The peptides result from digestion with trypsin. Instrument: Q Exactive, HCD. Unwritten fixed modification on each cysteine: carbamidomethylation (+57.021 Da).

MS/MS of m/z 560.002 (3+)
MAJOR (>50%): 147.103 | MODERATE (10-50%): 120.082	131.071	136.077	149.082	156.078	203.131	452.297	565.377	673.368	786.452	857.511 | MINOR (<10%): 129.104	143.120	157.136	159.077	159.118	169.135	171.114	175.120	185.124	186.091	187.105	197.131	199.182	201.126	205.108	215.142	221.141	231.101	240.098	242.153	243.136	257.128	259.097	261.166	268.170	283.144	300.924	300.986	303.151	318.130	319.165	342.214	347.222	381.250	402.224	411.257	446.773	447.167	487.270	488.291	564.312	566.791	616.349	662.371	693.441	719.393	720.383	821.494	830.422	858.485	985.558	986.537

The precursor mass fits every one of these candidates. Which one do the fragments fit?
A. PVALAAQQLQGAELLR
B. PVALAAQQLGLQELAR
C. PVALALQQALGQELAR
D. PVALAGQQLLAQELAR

Best fit: C

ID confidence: very high
Ions assigned: 169.14 [a(2)] | 175.12 [y(1)] | 197.13 [b(2)] | 242.15 [internal ALG] | 268.17 [b(3)] | 342.21 [y(3)-NH3] | 381.25 [b(4)] | 452.30 [b(5)] | 488.29 [y(4)] | 565.38 [b(6)] | 616.35 [y(5)] | 673.37 [y(6)] | 693.44 [b(7)] | 786.45 [y(7)] | 821.49 [b(8)] | 985.56 [y(9)]